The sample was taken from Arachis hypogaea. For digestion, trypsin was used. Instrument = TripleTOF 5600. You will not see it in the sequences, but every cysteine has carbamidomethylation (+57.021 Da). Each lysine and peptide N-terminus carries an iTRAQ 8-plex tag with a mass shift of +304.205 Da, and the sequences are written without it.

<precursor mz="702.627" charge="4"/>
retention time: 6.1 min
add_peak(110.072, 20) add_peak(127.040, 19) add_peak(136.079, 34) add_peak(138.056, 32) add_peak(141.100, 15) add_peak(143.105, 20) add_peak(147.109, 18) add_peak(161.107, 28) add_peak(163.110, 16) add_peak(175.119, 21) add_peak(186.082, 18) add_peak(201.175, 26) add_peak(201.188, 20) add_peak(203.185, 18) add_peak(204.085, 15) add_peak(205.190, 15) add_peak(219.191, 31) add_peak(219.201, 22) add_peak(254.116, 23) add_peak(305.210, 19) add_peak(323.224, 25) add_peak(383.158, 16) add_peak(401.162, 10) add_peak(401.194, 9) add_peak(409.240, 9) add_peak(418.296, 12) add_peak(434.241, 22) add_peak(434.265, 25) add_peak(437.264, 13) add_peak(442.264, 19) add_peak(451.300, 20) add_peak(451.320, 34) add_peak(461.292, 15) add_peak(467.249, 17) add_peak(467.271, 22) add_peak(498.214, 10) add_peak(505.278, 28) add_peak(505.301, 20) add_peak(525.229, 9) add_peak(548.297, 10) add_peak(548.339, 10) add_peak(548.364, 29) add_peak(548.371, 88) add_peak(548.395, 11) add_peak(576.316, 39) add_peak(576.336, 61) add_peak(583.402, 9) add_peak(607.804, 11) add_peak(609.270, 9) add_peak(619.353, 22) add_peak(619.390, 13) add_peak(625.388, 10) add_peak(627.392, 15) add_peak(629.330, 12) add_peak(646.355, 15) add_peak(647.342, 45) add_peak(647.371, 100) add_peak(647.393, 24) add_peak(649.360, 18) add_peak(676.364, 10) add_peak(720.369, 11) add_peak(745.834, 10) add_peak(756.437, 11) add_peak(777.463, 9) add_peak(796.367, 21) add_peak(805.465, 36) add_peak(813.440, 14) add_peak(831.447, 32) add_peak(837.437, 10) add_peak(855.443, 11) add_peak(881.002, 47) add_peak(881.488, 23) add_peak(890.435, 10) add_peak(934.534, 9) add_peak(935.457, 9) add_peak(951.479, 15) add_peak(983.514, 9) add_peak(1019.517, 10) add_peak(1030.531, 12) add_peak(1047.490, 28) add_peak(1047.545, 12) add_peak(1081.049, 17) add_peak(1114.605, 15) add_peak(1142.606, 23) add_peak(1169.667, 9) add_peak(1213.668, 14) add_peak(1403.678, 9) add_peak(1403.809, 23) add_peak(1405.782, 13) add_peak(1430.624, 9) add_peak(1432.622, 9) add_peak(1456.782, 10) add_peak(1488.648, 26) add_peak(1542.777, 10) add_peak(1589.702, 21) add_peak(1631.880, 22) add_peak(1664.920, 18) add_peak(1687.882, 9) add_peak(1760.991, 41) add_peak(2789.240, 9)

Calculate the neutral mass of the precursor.
Neutral mass = 4 × (m/z − 1.00728) = 2806.479 Da.

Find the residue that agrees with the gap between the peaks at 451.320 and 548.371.
Delta = 97.051; match: proline (P) (residue mass 97.053).

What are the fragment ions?
451.32 = y1, 548.37 = y2, 805.47 = y5, 1760.99 = y11, 881.00 = y11^2, 505.30 = b2, 576.34 = b3, 647.37 = b4, 831.45 = b6, 1047.55 = b8, 1030.53 = b15^2, 813.44 = b6-H2O, 548.34 = a3, 305.21 = tag ion

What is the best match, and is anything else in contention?
EAAAPSSEPPKEAEGEAPK
How sure: very strong

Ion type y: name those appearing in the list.
y1, y2, y5 and y11.